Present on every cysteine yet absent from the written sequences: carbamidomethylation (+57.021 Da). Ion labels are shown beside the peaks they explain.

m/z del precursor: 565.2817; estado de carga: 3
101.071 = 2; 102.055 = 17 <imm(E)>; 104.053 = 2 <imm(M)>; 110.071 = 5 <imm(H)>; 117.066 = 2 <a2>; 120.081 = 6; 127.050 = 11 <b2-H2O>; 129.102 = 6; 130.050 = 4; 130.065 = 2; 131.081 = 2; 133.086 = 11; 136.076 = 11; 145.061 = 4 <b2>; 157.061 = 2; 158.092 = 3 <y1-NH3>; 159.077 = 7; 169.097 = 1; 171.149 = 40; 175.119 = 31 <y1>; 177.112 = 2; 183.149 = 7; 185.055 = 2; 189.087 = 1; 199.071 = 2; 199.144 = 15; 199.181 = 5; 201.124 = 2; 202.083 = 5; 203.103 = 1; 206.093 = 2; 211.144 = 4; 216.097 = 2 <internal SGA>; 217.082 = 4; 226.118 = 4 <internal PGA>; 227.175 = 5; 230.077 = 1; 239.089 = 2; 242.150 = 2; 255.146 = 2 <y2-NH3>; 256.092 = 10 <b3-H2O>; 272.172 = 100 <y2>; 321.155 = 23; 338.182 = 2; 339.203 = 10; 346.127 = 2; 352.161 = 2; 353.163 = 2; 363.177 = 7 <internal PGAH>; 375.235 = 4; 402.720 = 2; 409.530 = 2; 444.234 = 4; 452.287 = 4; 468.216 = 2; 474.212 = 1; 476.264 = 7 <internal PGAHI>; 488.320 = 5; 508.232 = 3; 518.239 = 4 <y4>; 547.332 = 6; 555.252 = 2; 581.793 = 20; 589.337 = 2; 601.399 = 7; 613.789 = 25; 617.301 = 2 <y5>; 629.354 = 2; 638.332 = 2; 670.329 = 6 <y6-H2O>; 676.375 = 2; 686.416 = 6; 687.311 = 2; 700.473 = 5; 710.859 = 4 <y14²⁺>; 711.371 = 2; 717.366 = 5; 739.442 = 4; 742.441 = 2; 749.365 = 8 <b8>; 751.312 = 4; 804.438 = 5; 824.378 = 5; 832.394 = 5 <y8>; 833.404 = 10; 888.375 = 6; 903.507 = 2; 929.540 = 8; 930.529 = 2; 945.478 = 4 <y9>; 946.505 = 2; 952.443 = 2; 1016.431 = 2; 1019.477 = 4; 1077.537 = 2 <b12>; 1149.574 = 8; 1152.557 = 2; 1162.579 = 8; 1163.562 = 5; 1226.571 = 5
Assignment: GSEPGAHILSGAVMDPR - secure
Modifications: none | Formula: C71H116N22O24S | Calculated mass: 1692.8254 Da | Precursor error: -1.2 ppm | Bonds covered: 8 of 16 | Precursor neutral mass: 1692.823 Da | Order not fixed by the main ion series: G1-S2, P4-I8, S10-A12, M14-D15

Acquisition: Digestion of the proteins employed trypsin. Instrument used: Q Exactive HF. Fragmentation used: HCD.